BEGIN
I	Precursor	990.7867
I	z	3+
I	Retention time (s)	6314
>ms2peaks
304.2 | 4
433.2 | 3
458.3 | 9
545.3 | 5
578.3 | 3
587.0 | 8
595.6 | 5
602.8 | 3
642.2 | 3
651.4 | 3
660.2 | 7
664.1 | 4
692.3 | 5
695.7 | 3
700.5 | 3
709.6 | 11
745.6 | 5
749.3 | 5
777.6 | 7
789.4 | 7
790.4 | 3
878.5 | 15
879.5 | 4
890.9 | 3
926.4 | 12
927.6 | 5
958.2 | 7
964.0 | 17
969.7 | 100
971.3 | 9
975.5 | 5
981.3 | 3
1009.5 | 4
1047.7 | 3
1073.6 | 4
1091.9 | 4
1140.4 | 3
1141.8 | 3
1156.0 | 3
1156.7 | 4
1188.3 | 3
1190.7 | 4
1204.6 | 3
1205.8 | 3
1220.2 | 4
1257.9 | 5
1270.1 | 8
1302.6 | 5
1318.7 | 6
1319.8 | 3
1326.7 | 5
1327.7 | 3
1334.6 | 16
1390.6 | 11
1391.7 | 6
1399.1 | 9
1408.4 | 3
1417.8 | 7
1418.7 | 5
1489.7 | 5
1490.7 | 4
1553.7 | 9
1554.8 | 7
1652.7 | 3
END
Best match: [TMT6plex]-IDSFGENPTQVYGEMM[Oxidation]HEQVEER (75%); [TMT6plex]-IDSFGENPTQVYGEM[Oxidation]MHEQVEER (25%)
Positional isomers that this scan does not fully resolve.
Protein match: Nucleolar protein 56 (PAPYR_10545, A0ABQ8UBD6)
Taxon: Paratrimastix pyriformis
Observed mass: 2969.338 Da
Peak assignments (first sequence): 1334.6 b21++; 878.5 b6; 926.4 y7; 709.6 b11++; 1390.6 y11; 1553.7 y12; 458.3 b2; 1417.8 b11; 789.4 y6; 1554.8 y12 isotope; 1391.7 y11 isotope; 1318.7 b10; 545.3 b3; 975.5 b7-NH3; 749.3 b5; 927.6 y7 isotope; 1418.7 b11 isotope; 1190.7 b9; 304.2 y2; 1073.6 y8; 879.5 b6 isotope; 1220.2 b19++; 695.7 y11++; 433.2 y3; 1156.0 b18++; 1319.8 b10 isotope; 890.9 y14++; 1652.7 y13; 790.4 y6 isotope; 602.8 y9++

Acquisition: organism=Paratrimastix pyriformis. Conditions of this sample: material: cells; tmt channels: differential centrifugation subcellular fractions (LOPIT). Digestion: trypsin. The instrument was Orbitrap Fusion, and the fragmentation method was CID. Fragment tolerance: 0.5 m/z.